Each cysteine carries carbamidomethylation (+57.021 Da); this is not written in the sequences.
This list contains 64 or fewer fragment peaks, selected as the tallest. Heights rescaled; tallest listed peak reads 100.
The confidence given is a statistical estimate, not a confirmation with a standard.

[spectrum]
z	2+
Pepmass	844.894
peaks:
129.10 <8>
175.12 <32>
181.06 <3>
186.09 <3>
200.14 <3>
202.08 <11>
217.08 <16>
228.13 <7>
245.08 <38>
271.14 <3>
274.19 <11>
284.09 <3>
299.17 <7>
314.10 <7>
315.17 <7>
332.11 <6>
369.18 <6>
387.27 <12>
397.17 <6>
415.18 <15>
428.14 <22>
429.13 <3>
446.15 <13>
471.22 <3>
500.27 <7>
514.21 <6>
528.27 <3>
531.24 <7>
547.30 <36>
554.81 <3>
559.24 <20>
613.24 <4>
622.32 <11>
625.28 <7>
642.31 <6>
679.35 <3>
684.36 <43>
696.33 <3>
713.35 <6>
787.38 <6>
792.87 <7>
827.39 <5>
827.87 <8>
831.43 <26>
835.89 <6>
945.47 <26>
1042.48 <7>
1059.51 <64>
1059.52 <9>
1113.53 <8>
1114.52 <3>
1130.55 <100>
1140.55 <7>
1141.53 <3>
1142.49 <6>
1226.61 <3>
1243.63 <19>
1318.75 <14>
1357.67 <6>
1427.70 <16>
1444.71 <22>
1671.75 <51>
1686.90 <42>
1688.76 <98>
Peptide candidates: {"DESNLANNFHCLVR": "almost certain, 99%"}
Mods: only the fixed ones | Elemental formula: C70H109N23O24S | Monoisotopic mass: 1687.7737 Da | Intensity explained: 65% | Bonds covered: 13 of 13 | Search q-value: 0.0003 | Taxon: Nematostella vectensis | Precursor neutral mass: 1687.773 Da | Order taken from the database: none
Identified fragments: y9+ = 1130.55, y8+ = 1059.51, y5+ = 684.36, b2+ = 245.08, y4+ = 547.30, y1+ = 175.12, y6+ = 831.43, y7+ = 945.47, y12+ = 1444.71, b4-H2O+ = 428.14, b5+ = 559.24, y10+ = 1243.63, a2+ = 217.08, y12-NH3+ = 1427.70, b4+ = 446.15, y3+ = 387.27, int(SN) = 202.08, y10++ = 622.32, y2+ = 274.19, y9-NH3+ = 1113.53, b3-H2O+ = 314.10, int(NLA) = 299.17, a5+ = 531.24, int(NL) = 228.13, int(SNL) = 315.17, y8-NH3+ = 1042.48, y13++ = 787.38, y11+ = 1357.67, b3+ = 332.11, b10+ = 1142.49, parent-H2O++ = 835.89, y10-NH3+ = 1226.61, int(AN) = 186.09, y11++ = 679.35, int(NL-CO) = 200.14

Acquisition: organism=Nematostella vectensis. Cleaved with trypsin. Acquired on Q Exactive. The software merged each recognised isotope cluster into one peak at charge 1.